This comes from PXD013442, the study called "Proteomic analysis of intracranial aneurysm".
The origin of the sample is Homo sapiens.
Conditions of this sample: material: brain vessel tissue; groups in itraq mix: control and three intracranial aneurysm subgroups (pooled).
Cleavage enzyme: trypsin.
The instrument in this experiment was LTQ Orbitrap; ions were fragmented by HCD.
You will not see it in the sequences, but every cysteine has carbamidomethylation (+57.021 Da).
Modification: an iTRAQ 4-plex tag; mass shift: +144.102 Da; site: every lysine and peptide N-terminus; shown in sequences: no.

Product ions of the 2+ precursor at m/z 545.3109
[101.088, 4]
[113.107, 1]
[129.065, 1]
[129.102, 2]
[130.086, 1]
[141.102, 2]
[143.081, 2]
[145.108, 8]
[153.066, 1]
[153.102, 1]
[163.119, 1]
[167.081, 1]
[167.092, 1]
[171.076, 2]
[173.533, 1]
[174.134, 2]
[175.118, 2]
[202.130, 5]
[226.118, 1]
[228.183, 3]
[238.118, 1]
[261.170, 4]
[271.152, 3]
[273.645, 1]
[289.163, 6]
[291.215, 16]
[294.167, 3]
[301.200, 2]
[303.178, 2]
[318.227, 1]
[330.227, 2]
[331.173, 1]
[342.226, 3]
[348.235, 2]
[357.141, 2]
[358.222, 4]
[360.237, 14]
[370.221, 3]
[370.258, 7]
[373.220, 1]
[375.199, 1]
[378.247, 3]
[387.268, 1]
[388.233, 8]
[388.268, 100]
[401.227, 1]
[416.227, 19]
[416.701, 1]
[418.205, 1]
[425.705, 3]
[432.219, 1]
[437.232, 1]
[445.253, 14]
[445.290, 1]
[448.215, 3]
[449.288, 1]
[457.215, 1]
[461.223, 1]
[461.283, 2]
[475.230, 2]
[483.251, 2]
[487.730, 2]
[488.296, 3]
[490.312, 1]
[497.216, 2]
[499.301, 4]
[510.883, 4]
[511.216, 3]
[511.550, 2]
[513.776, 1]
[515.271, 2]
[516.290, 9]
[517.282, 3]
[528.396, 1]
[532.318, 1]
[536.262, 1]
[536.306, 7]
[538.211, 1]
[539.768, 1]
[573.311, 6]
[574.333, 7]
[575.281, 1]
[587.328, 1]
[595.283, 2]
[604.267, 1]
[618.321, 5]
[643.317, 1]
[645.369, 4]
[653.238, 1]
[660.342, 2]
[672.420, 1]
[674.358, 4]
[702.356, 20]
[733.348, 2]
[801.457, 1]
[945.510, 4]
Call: GSVGAGEPK (confidence 0.99)
Elemental formula: C41[13C]6H80N12[15N]2O15
Explained intensity: 64%
Bonds covered: 8 of 8
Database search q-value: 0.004
From protein: Transthyretin (TTR, O46375)
Organism: Bos taurus
Labelled peaks: y2 (388.268); b7 (702.356); y1 (291.215); b4 (445.253); a3 (360.237); b5 (516.290); b3 (388.233); whole tag (145.108); y2-H2O (370.258); parent-H2O^2 (536.306); y4 (574.333); b2 (289.163); b6 (573.311); b1 (202.130); y5 (645.369); y3-H2O (499.301); a7 (674.358); a2 (261.170); b3-H2O (370.221); a5 (488.296); b2-H2O (271.152); a1 (174.134); internal-GA (129.065); y7 (801.457)